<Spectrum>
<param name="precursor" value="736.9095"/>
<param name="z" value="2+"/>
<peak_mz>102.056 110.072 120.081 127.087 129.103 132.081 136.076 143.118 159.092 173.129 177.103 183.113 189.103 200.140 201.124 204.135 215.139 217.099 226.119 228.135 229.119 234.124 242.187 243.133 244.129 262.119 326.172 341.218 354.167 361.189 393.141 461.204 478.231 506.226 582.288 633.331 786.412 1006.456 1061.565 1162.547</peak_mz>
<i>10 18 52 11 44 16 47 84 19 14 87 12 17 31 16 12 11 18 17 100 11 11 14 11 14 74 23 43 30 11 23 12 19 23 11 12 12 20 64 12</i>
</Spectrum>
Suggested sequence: (cam)-LGLAPQIQDLYGK
Reliability: very low, 35%
Not ruled out: something unlisted - moderate, 65%
Interpreted peaks: 129.103 is y1-H2O, 136.076 is Y immonium, 143.118 is a1, 200.140 is a2, 204.135 is y2, 228.135 is b2, 341.218 is b3, 582.288 is internal-PQIQD, 1061.565 is y9

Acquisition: The biological source of the sample is Mus musculus. Enzyme used for proteolysis: trypsin. Instrument of acquisition: timsTOF. The software merged each recognised isotope cluster into one peak at charge 1.